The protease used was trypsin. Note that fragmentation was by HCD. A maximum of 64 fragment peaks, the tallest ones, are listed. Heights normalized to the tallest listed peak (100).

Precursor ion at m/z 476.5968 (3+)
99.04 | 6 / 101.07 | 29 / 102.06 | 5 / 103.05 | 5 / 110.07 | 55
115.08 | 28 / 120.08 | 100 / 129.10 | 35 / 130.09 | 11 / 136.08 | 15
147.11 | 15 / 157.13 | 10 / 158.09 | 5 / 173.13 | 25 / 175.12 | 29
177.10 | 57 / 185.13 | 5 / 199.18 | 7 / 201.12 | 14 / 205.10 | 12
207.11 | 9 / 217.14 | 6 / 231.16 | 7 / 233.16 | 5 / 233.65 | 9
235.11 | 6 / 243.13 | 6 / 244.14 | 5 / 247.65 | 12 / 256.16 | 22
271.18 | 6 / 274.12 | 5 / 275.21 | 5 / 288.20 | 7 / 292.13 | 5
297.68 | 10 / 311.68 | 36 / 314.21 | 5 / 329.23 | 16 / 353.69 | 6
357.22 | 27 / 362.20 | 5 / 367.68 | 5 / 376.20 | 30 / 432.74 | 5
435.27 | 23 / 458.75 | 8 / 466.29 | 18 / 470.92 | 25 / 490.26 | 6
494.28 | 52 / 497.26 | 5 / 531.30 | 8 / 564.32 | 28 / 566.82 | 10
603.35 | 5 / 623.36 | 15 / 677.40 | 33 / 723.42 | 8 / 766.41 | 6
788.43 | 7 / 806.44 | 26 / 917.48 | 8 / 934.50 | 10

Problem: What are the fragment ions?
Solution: [(120.08, "immonium F"), (110.07, "immonium H"), (494.28, "b4"), (311.68, "b5(2+)"), (677.40, "y5"), (376.20, "b6(2+)"), (101.07, "immonium Q"), (175.12, "y1"), (564.32, "y4"), (357.22, "b3"), (806.44, "y6"), (173.13, "internal SL-CO"), (470.92, "parent-NH3(3+)"), (435.27, "y3"), (466.29, "a4"), (329.23, "a3"), (201.12, "internal SL"), (247.65, "b4(2+)"), (934.50, "y7"), (917.48, "y7-NH3"), (458.75, "y7-H2O(2+)"), (288.20, "y2"), (788.43, "y6-H2O"), (271.18, "y2-NH3"), (243.13, "internal EL"), (102.06, "immonium E"), (367.68, "b6-NH3(2+)"), (432.74, "b7(2+)"), (244.14, "b2"), (158.09, "y1-NH3"), (497.26, "b8(2+)")]

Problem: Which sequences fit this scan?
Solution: {"RSLHQELEFLR": 0.99}

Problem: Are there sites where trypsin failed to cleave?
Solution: Yes, 1: after R1.

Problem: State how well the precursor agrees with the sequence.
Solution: A theoretical m/z of 476.5966 puts the error at +0.3 ppm.